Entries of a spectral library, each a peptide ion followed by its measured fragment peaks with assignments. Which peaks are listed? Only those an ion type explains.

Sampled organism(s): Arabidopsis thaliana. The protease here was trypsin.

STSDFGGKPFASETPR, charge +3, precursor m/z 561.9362
161.0915 241 a2
171.0760 124 b2-H2O
175.1184 109 y1
186.1231 138 int(GK)
189.0864 285 b2
243.1443 97 int(GGK)
258.1083 60 b3-H2O
373.1350 53 b4-H2O
373.2191 62 y3
452.7308 136 y8++
555.9388 97 p-H2O+++
573.7984 378 y11++
589.2957 149 y5
647.3324 550 y12++
660.3309 119 y6
704.8481 284 y13++
739.3536 106 y14-H2O++
748.3628 999 y14++
807.3958 118 y7
904.4525 943 y8
How sure: 0.99

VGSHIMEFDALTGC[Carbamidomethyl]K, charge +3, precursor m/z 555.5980
147.1124 126 y1
159.0760 88 int(TG)
215.1385 116 int(LT)
263.1025 80 int(FD)
282.1182 73 int(GSH)
307.1424 147 y2
364.1639 373 y3
381.1858 66 b4
465.2118 999 y4
494.2702 173 b5
508.7282 233 b9++
544.2501 86 b10++
578.2941 481 y5
625.3119 151 b6
649.3308 315 y6
726.3525 137 a7
746.3417 74 y7-H2O
754.3531 363 b7
764.3555 322 y7
901.4199 102 b8
911.4255 97 y8
1016.4451 269 b9
1087.4810 298 b10
How sure: 0.99

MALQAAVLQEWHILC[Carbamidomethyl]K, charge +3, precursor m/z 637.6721
147.1128 113 y1
175.0886 559 a2
203.0835 742 b2
242.1487 566 int(LQ)
307.1418 346 y2
313.1870 184 int(ALQ)
316.1656 277 b3
384.2240 140 int(ALQA)
420.2259 222 y3
444.2256 129 b4
533.3063 226 y4
613.8184 415 y9++
663.3519 266 y10++
670.3680 330 y5
698.8695 473 y11++
734.3883 999 y12++
789.4177 139 y13-H2O++
789.9061 482 y13-NH3++
798.4135 293 y13++
798.9130 335 y13++ 13C
854.9581 519 y14++
856.4463 279 y6
890.4786 228 y15++
985.4940 235 y7
1096.5117 114 y8-NH3
1113.5388 433 y8
1226.6168 543 y9
1467.7695 151 y12
How sure: 0.99

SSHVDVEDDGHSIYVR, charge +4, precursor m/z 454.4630
175.1188 416 y1
195.0875 79 int(GH)
225.0981 100 int(SH)
263.6164 204 b5++
274.1877 145 y2
294.1194 87 b3-H2O
312.1301 260 b3
352.1614 209 int(HVD)
387.7159 182 y6++
397.1482 109 int(DGHS)
411.1970 104 b4
416.2276 240 y7++
425.1404 88 int(DDGH)
437.2502 365 y3
439.1931 103 int(SHVD)
473.7400 270 y8++
522.2456 144 y9-H2O++
526.2239 999 b5
531.2529 751 y9++
550.3328 249 y4
586.7687 526 y10-H2O++
595.7738 278 y10++
597.2974 104 a6
625.2914 368 b6
How sure: 0.99